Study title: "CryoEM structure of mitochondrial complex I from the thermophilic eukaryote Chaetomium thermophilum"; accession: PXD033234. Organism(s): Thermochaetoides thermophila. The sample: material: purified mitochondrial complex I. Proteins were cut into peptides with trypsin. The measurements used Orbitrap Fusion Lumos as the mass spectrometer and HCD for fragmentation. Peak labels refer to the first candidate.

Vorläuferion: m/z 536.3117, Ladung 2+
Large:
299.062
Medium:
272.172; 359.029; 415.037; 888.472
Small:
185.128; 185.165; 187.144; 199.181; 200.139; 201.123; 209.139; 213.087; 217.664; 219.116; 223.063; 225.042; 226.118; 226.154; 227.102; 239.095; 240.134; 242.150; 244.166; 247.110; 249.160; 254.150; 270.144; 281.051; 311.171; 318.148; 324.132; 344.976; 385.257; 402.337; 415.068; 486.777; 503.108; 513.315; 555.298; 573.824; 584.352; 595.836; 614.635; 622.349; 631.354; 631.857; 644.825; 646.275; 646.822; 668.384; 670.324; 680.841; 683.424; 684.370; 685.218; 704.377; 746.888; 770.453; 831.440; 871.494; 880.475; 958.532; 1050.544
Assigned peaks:
  385.257 y3
  513.315 y4
  584.352 y5
  683.424 y6
  770.453 y7
  871.494 y8
  958.532 y9
  201.123 b2
  880.475 b9-NH3
Peptide: LSTSVAQPIR
Confidence: strong
Mods: none
Formula: C46H82N14O15
Mass error: +0.4 ppm
Intensity explained: 10%
Cleavages seen: 7 of 9
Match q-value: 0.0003
Source protein: Fumarate reductase (CTHT_0047930, G0SAV6)
Taxon: Chaetomium thermophilum
Precursor neutral mass: 1070.609 Da
Residues the ladder does not order: P8-R10